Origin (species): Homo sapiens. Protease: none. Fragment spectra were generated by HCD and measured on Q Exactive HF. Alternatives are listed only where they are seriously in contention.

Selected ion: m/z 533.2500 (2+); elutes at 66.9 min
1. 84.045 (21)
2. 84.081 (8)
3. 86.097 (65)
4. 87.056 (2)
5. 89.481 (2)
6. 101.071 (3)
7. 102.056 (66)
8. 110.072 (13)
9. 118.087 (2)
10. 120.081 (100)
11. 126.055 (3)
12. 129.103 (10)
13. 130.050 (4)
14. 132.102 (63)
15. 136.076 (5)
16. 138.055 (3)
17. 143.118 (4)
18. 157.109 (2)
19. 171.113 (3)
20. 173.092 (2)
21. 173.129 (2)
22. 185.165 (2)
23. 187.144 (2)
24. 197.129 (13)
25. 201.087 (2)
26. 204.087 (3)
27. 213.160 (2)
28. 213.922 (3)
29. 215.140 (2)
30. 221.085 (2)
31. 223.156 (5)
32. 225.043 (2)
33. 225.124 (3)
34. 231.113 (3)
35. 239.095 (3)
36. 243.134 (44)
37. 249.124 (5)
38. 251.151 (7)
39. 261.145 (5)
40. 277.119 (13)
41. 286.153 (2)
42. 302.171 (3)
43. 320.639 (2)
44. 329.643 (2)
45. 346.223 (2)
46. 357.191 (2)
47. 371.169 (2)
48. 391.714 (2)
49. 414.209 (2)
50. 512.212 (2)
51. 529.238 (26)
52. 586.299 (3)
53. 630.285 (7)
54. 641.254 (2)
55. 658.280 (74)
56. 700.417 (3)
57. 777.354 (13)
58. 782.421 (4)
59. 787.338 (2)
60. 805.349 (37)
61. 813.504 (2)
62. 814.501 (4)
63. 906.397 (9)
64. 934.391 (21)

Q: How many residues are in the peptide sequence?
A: Residues: 9.

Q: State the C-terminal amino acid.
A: L/I = leucine or isoleucine.

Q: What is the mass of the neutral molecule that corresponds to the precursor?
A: First m/z − 1.00728, then × 2: 1064.485 Da.

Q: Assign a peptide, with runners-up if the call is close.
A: REAGDEFEL
How sure: almost certain

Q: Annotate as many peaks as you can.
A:
* 84.045 = imm(E-H2O)
* 86.097 = imm(L/I)
* 102.056 = imm(E)
* 120.081 = imm(F)
* 132.102 = y1
* 173.092 = int(EA-CO)
* 201.087 = int(EA)
* 243.134 = y2-H2O
* 249.124 = int(EF-CO)
* 261.145 = y2
* 277.119 = int(EF)
* 286.153 = b2
* 320.639 = b6-H2O++
* 329.643 = b6++
* 357.191 = b3
* 414.209 = b4
* 512.212 = b5-NH3
* 529.238 = b5
* 630.285 = a6
* 641.254 = b6-NH3
* 658.280 = b6
* 777.354 = a7
* 787.338 = b7-H2O
* 805.349 = b7
* 906.397 = a8
* 934.391 = b8

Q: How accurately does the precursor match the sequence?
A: Error in ppm: +7.5 (calculated m/z 533.2460).

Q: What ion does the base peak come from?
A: The m/z 120.081 peak is imm(F), meaning the immonium ion of phenylalanine.

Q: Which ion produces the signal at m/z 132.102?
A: The annotation at m/z 132.102 is y1, which stands for the last residue (L), charge 1+.